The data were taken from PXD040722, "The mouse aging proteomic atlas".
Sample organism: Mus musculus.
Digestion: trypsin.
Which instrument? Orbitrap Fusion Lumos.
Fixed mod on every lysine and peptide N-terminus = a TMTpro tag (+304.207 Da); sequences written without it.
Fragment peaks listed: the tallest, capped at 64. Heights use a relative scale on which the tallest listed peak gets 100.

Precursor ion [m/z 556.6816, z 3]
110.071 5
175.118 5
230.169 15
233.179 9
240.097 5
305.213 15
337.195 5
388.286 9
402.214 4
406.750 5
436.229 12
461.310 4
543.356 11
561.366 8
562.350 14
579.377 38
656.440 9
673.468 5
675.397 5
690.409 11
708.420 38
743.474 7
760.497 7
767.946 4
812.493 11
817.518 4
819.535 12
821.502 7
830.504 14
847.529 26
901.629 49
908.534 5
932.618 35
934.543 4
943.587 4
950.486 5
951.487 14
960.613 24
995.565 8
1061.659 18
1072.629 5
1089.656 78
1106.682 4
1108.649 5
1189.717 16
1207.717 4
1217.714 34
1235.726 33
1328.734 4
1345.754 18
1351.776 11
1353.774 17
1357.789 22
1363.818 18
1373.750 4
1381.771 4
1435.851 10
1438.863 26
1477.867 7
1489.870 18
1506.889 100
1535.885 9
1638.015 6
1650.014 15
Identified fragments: y2 +QK (579.38) | y3 +E (708.42) | y4 +I (821.50) | y5 +S (908.53) | y6 +S (995.57) | y7 +I (1108.65) | y8 +V (1207.72) | b1 +R (461.31) | b3 +VI (673.47) | b4 +S (760.50) | b5 +S (847.53) | b6 +I (960.61) | b7 +E (1089.66) | b8 +Q (1217.71) | y2-H2O (561.37) | y2-NH3 (562.35) | y3-H2O (690.41) | y8-H2O (1189.72) | b2-NH3 (543.36) | b3-NH3 (656.44) | b4-NH3 (743.47) | b5-NH3 (830.50) | b6-NH3 (943.59) | b7-NH3 (1072.63) | a5 (819.54) | a6 (932.62) | a7 (1061.66) | cleaved tag (305.21)
Top hit: RVISSIEQK
Est. probability: 95%
Other contenders: none
PTMs: only the fixed ones
Chemical formula: C61[13C]14H132N16[15N]4O21
Calculated mass: 1667.0227 Da
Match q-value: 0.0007
Specificity: one end was not made by the enzyme
Stretches of unproven order: none